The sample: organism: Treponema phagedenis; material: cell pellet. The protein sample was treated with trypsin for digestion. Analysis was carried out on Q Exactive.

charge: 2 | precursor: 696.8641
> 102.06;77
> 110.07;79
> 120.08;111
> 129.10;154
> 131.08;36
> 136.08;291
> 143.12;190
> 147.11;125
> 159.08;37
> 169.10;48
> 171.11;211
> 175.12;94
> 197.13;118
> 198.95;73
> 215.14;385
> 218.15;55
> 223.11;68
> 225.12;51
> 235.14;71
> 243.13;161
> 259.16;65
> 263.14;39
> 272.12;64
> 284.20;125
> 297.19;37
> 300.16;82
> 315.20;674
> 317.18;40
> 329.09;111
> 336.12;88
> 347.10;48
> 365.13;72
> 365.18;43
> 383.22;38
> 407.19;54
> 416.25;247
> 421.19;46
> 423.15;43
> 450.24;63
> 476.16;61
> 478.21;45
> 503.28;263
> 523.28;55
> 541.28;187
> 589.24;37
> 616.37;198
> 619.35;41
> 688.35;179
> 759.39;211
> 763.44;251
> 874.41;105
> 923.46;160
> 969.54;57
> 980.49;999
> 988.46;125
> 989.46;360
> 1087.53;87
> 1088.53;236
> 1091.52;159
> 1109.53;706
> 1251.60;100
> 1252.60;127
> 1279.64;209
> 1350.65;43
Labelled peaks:
| m/z | ion |
|---|---|
| 147.11 | y1 +K |
| 218.15 | y2 +A |
| 315.20 | y3 +P |
| 416.25 | y4 +T |
| 503.28 | y5 +S |
| 616.37 | y6 +L |
| 763.44 | y7 +F |
| 923.46 | y8 +C[Carbamidomethyl] |
| 980.49 | y9 +G |
| 1109.53 | y10 +E |
| 1279.64 | y12 +GI |
| 171.11 | b2 +LG |
| 284.20 | b3 +I |
| 129.10 | y1-H2O |
| 297.19 | y3-H2O |
| 1091.52 | y10-H2O |
| 143.12 | a2 |
| 688.35 | prec-NH3 2+ |
| 169.10 | PA internal |
| 300.16 | GIE internal |
| 329.09 | EGC[Carbamidomethyl]-H2O internal |
| 347.10 | EGC[Carbamidomethyl] internal |
| 365.13 | GC[Carbamidomethyl]F internal |
| 421.19 | C[Carbamidomethyl]FL internal |
| 478.21 | GC[Carbamidomethyl]FL internal |
| 102.06 | immonium E |
| 120.08 | immonium F |
Best candidate: LGIEGC[Carbamidomethyl]FLSTPAK
Est. probability: 99%
Theoretical neutral mass: 1391.7119 Da
Precursor mass error: +1.3 ppm
Intensity explained: 59%
Bond coverage: 12 of 12
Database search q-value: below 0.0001
Source protein: Alanine--tRNA ligase (alaS, A0A0B7GYM9)
Residues: 325-337
Probably co-isolated: ELASYGDVYVNDAFGTAHR/3 at m/z 695.66, with y1 175.12, b2 243.13, y3 383.22, y5 541.28, y7 759.39, y8 874.41, y9 988.46, y10 1087.53